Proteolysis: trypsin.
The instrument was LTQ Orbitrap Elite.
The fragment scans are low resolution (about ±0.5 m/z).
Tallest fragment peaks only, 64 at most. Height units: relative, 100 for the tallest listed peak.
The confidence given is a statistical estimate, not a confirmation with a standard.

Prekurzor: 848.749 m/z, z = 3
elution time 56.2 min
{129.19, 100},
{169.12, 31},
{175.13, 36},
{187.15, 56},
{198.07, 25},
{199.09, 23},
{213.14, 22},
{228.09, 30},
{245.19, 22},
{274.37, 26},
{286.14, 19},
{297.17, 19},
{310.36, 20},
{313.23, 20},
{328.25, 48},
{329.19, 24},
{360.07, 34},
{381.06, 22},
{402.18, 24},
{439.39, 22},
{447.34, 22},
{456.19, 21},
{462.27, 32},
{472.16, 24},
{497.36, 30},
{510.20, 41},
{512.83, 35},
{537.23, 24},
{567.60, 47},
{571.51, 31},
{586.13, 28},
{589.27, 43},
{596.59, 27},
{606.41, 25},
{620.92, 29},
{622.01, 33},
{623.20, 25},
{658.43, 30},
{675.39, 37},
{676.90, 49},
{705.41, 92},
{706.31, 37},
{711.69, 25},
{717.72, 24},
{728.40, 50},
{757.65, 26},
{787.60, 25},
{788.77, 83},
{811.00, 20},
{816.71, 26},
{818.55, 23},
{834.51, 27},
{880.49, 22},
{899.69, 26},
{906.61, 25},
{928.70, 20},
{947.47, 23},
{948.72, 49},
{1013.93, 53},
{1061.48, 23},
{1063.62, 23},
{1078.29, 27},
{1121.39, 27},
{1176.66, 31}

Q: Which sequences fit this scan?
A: GAGSFVNEHEIKVDLNEGGETSVR, 0.99

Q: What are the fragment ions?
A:
y(1) +R	175.13
y(2) +V	274.37
y(4) +TS	462.27
y(7) +GGE	705.41
y(8) +E	834.51
y(10) +LN	1061.48
y(11) +D	1176.66
y(18)^2	1013.93
b(2) +GA	129.19
b(11)^2	571.51
b(5)-18	402.18
a(4)	245.19
y(7) 13C	706.31

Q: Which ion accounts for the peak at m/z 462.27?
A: The peak at m/z 462.27 comes from y(4), that is, the last 4 residues (TSVR), charge 1+.

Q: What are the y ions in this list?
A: y1, y2, y4, y7, y8, y10, y11 and y18.

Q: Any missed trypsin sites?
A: Missed after K12; count 1.